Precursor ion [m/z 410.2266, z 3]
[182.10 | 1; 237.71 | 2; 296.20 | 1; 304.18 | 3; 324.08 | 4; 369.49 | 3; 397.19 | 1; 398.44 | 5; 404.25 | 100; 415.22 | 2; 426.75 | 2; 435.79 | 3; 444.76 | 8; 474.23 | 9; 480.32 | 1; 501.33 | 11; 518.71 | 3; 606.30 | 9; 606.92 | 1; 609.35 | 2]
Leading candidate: QVIREEGLER
Reliability: 0.90
Competing matches: none
Modified residues: none
Calculated monoisotopic mass: 1227.6571 Da
Error: +0.7 ppm
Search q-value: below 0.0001
From protein: GMP synthase [glutamine-hydrolyzing] (guaA, A6QE71)
Protein positions: 421-430
Measured neutral mass: 1227.658 Da
What each peak is: 304.18 is y2, 474.23 is y4, 444.76 is y7++, 501.33 is y8++, 435.79 is y7-H2O++, 324.08 is b3-NH3, 518.71 is b9-H2O++, 404.25 is prec-H2O+++

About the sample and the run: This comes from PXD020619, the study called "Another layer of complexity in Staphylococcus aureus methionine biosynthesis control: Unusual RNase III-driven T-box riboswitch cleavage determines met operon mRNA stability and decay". Source organism: Staphylococcus aureus subsp. aureus str. Newman. The sample: strain: Newman; material: cells; medium: chemically defined medium without methionine; treatment: methionine addition after methionine deprivation; dose: 10 mM methionine; time: 240 min after methionine addition; method: Orbitrap Elite, label-free. The sample was digested using trypsin. Fragmentation mode: CID. MS2 resolution: low (0.5 m/z tolerance).